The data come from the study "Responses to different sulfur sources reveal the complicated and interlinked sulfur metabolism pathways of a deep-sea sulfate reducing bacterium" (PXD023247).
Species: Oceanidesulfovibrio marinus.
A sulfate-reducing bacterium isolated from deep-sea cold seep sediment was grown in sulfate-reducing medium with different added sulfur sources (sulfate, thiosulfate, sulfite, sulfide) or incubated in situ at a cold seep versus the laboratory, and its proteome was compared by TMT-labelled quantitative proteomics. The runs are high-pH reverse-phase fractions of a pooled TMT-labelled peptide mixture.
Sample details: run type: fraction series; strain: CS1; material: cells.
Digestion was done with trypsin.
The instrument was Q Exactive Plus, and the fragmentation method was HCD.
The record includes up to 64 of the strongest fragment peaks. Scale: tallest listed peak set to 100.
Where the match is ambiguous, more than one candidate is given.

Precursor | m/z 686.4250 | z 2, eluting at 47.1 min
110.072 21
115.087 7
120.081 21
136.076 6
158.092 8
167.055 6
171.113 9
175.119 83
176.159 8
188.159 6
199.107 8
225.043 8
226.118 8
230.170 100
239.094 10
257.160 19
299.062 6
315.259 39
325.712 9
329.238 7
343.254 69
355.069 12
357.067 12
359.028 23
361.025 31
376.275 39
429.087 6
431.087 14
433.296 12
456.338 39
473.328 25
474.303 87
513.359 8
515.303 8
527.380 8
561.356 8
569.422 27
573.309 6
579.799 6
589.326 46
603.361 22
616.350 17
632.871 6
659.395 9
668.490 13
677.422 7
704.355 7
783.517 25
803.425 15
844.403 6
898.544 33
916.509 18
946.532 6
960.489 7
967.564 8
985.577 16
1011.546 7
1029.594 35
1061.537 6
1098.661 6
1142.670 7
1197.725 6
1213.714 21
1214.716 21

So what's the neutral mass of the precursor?
1370.835 Da, which is the difference m/z − 1.00728 multiplied by 2.

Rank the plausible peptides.
  [TMT6plex]-ILIVDDSIVR [0.99]

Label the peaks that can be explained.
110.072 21 ?
115.087 7 ?
120.081 21 ?
136.076 6 ?
158.092 8 y1-NH3
167.055 6 ?
171.113 9 ?
175.119 83 y1
176.159 8 ?
188.159 6 ?
199.107 8 ?
225.043 8 ?
226.118 8 ?
230.170 100 whole tag
239.094 10 ?
257.160 19 y2-NH3
299.062 6 ?
315.259 39 a1
325.712 9 ?
329.238 7 ?
343.254 69 b1
355.069 12 ?
357.067 12 ?
359.028 23 ?
361.025 31 ?
376.275 39 ?
429.087 6 ?
431.087 14 ?
433.296 12 ?
456.338 39 b2
473.328 25 ?
474.303 87 y4
513.359 8 ?
515.303 8 y9++
527.380 8 ?
561.356 8 ?
569.422 27 b3
573.309 6 ?
579.799 6 ?
589.326 46 y5
603.361 22 ?
616.350 17 ?
632.871 6 ?
659.395 9 ?
668.490 13 b4
677.422 7 precursor-H2O++
704.355 7 y6
783.517 25 b5
803.425 15 y7
844.403 6 ?
898.544 33 b6
916.509 18 y8
946.532 6 ?
960.489 7 ?
967.564 8 b7-H2O
985.577 16 b7
1011.546 7 ?
1029.594 35 y9
1061.537 6 ?
1098.661 6 b8
1142.670 7 ?
1197.725 6 b9
1213.714 21 ?
1214.716 21 ?

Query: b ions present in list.
b1, b2, b3, b4, b5, b6, b7, b8 and b9.

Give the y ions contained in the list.
y1, y4, y5, y6, y7, y8 and y9.

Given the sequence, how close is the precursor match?
Theoretical m/z = 686.4241, thus error = +1.3 ppm.

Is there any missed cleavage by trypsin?
The peptide contains none.